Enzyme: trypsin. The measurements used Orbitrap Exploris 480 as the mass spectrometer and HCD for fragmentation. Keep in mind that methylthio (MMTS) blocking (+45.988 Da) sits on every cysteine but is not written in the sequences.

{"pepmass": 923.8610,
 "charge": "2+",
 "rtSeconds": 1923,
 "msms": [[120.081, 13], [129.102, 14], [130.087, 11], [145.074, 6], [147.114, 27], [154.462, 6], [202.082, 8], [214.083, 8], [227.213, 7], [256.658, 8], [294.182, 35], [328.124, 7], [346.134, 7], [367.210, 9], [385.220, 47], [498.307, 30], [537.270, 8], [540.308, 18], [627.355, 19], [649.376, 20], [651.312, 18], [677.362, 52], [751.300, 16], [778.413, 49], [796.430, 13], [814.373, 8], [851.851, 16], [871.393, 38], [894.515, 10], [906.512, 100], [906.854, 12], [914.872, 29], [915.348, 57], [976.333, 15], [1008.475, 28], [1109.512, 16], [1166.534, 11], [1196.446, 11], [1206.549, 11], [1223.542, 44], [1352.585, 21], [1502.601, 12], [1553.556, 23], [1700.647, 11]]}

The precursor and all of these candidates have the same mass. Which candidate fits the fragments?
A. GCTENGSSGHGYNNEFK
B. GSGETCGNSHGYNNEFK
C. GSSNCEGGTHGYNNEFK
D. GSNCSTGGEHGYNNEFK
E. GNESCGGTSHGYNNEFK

Choose C, GSSNCEGGTHGYNNEFK. Matched b and y ions stand at 8 for A, 9 for B, 14 for C, 9 for D and 8 for E.

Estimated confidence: high
Marked peaks:
F immonium	120.081
y1-H2O	129.102
y1-NH3	130.087
y1	147.114
SN internal	202.082
b3-H2O	214.083
y2	294.182
b4-H2O	328.124
b4	346.134
y4	537.270
y5	651.312
y13++	751.300
y6	814.373
y15++	851.851
y7	871.393
precursor-H2O++	914.872
precursor-NH3++	915.348
b10	976.333
y8	1008.475
y9	1109.512
y10	1166.534
y11	1223.542
y12	1352.585
b15	1553.556
b16	1700.647